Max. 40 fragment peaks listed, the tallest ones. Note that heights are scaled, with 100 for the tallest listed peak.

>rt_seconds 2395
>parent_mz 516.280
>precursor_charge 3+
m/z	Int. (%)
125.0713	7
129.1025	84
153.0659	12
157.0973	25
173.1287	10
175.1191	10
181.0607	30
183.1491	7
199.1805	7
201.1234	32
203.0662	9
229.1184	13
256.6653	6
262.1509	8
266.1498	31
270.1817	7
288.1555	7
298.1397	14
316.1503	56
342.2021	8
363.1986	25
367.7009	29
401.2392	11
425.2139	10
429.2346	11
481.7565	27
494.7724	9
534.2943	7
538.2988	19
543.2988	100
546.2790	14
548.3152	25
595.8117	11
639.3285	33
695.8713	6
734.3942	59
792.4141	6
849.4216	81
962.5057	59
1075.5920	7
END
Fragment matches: 175.1191 is y1; 262.1509 is y2; 363.1986 is y3; 548.3152 is y4; 734.3942 is y5; 367.7009 is y5^2; 849.4216 is y6; 425.2139 is y6^2; 962.5057 is y7; 481.7565 is y7^2; 1075.5920 is y8; 538.2988 is y8^2; 595.8117 is y9^2; 639.3285 is y10^2; 695.8713 is y11^2; 157.0973 is b2; 270.1817 is b3; 266.1498 is y4-NH3^2; 129.1025 is a2; 173.1287 is internal IS-CO; 201.1234 is internal IS; 203.0662 is internal SD; 229.1184 is internal DI; 298.1397 is internal ISD-H2O; 316.1503 is internal ISD; 342.2021 is internal DIL; 429.2346 is internal ISDI
Proposed peptide: GVISDILDWK[Carbamidomethyl]TSR
Confidence in the match: fairly high
Calculated monoisotopic mass: 1545.8151 Da
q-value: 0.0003
Protein match: Acetyl-CoA carboxylase 1 (ACACA, Q13085)
Neutral mass: 1545.818 Da
Residues whose order the peaks leave open: G1-V2

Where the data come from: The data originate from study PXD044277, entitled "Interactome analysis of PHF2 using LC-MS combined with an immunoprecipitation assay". Source organism: Homo sapiens. The study seeks proteins that interact with the histone demethylase PHF2 in liver cancer cells. HepG2 cells expressing Flag/SBP-tagged PHF2 were lysed, and PHF2 complexes were pulled down with either anti-Flag or streptavidin affinity beads, then identified by LC-MS/MS. Sample conditions: strain: HepG2; material: cells; genotype: overexpression of Flag/SBP-tagged PHF2; extract: streptavidin affinity pull-down; treatment: bait: Flag/SBP-PHF2. Enzymatic digestion was performed using trypsin. Spectra were acquired by HCD fragmentation; the instrument was Q Exactive.